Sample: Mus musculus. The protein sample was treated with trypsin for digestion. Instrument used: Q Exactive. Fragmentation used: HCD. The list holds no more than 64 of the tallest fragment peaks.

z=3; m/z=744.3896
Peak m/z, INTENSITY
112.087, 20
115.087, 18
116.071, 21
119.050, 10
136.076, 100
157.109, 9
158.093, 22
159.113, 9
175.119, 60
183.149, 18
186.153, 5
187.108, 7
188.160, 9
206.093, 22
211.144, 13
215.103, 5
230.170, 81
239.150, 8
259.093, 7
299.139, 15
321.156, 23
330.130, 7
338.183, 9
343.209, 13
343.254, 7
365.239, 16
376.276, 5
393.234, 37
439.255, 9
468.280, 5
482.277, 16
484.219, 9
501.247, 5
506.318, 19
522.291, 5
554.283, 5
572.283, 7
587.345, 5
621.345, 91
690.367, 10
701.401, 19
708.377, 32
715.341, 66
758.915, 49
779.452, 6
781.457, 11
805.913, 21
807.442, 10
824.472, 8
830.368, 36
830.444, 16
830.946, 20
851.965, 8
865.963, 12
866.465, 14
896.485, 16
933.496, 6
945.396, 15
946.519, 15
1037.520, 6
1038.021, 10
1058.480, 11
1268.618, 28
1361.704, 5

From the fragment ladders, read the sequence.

In neutral form, the 3+ precursor at m/z 744.3896 has a mass of 2230.147 Da.

Take water plus a proton (19.018) as the start and read the y series from the C-terminus:
y1 175.119: +156.101 = R
y2 338.183: +163.064 = Y
y3 501.247: +163.064 = Y
y4 572.283: +71.036 = A
y5 715.341: +143.058 = E(+14.02)
y6 830.368: +115.027 = D
y7 945.396: +115.028 = D
y8 1058.480: +113.084 = L/I
y10 1268.618: +210.138 = a mass that would fit L/I + P
The whole peptide (MH+) lies 962.54 above the last y ion, matching an unassigned stretch

b ions, from the N-terminus, starting at a proton (1.007):
b1 393.234: +392.227 = Y with the terminal +229.16
b2 506.318: +113.084 = L/I
b3 621.345: +115.027 = D
b4 708.377: +87.032 = S
b5 807.442: +99.065 = V

Between the cleavages of b 807.442 and y 1268.618, by the precursor mass: 156.10 = R

Reading, N- to C-terminus: (tmt)-YLDSVR[210.138]LDDE(me)AYYR (unresolved stretches are given as masses). L stands for leucine or isoleucine, which have the same mass.

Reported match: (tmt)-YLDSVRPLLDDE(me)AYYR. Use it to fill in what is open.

PL accounts for the 210.138 gap (calc. 210.137).
The whole peptide comes to 2230.147 Da, against 2230.147 measured.

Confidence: 90%
Annotated peaks:
136.08,imm(Y)
621.35,b(3)
230.17,intact tag
715.34,y(5)
175.12,y(1)
758.92,b(11)++
393.23,b(1)
830.37,y(6)
708.38,b(4)
1268.62,y(10)
321.16,y(2)-NH3
158.09,y(1)-NH3
805.91,y(13)++
112.09,imm(R-NH3)
830.95,b(12)++ isotope
701.40,b(10)++
506.32,b(2)
183.15,int. PL-CO
365.24,a(1)
830.44,b(12)++
482.28,b(6)++
946.52,b(6)-NH3
945.40,y(7)
866.47,b(13)++ isotope
343.21,int. SVR
211.14,int. PL
865.96,b(13)++
1058.48,y(8)
807.44,b(5)
690.37,b(4)-H2O
159.11,int. SV-CO
484.22,y(3)-NH3
439.26,int. PLLD
338.18,y(2)
157.11,y(1)-H2O
330.13,int. DE(me)A
187.11,int. SV
259.09,int. DE(me)
572.28,y(4)
779.45,a(5)
522.29,b(7)-NH3++
554.28,int. PLLDD
587.35,b(8)++
501.25,y(3)
215.10,int. E(me)A